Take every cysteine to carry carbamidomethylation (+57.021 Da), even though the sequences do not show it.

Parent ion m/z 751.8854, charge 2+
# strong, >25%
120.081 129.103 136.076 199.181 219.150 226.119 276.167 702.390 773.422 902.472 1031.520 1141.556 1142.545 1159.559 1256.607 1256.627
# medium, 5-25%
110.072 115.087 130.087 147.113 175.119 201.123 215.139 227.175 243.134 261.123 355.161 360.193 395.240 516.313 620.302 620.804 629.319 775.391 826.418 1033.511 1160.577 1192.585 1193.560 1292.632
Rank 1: FVPQEEAWIVER
Posterior probability: 0.99
Chemical formula: C70H103N17O20
Theoretical neutral mass: 1501.7565 Da
Source protein: Slp2p (SLP2, A0A1D8PIA6)
Position in protein: 103-114
Species: Candida albicans
Precursor neutral mass: 1501.756 Da
Residues whose order the peaks leave open: F1-V2, I9-E11
Annotation:
- 175.119: y1
- 516.313: y4
- 702.390: y5
- 773.422: y6
- 902.472: y7
- 1031.520: y8
- 1159.559: y9
- 1256.627: y10
- 1141.556: y9-H2O
- 1142.545: y9-NH3
- 620.302: y10-NH3++
- 219.150: a2
- 226.119: internal PQ
- 355.161: internal PQE
- 120.081: immonium F

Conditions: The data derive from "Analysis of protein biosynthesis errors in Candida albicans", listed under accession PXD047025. Material from Candida albicans was analysed. The study develops mass spectrometry and bioinformatics pipelines to detect low-level amino acid misincorporation across the Candida albicans proteome. It compares a wild-type strain with an engineered strain that misincorporates leucine at high levels at CUG codons. Each lysate was split into 8 gel fractions, and the fractions were reinjected using exclusion lists. Sample details: strain: T0; genotype: wild type; material: cells; medium: YPD; time: exponential phase (OD 1.0-1.5). The proteins had been digested by trypsin. Analysis was carried out on Q Exactive.